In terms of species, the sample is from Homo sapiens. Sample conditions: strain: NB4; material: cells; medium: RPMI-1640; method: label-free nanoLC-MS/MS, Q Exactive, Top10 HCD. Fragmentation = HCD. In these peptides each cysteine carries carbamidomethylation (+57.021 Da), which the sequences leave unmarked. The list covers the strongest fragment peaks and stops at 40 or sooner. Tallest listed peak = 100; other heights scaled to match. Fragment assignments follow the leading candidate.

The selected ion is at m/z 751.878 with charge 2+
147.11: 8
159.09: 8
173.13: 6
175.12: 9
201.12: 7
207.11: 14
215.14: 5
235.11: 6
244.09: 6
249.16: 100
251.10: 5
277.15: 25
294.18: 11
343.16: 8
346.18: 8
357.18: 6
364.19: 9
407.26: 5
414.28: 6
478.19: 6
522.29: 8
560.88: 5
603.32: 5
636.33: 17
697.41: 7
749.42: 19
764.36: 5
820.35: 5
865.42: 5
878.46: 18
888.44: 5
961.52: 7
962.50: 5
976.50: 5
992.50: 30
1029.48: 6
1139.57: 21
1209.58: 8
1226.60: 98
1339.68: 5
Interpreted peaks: [(147.11, "y(1)"), (294.18, "y(2)"), (407.26, "y(3)"), (522.29, "y(4)"), (636.33, "y(5)"), (749.42, "y(6)"), (878.46, "y(7)"), (992.50, "y(8)"), (1139.57, "y(9)"), (1226.60, "y(10)"), (1339.68, "y(11)"), (277.15, "b(2)"), (364.19, "b(3)"), (1209.58, "b(10)"), (346.18, "b(3)-H2O"), (249.16, "a(2)"), (173.13, "int. IS-CO"), (201.12, "int. IS"), (207.11, "int. SF-CO"), (235.11, "int. SF"), (244.09, "int. NE"), (343.16, "int. LND"), (357.18, "int. NEL"), (478.19, "int. SFNE")]
Ranking:
* YISFNELNDLFK (confidence 0.99)
Theoretical neutral mass: 1501.7453 Da; Matched intensity: 83%; Species: Homo sapiens; Measured neutral mass: 1501.741 Da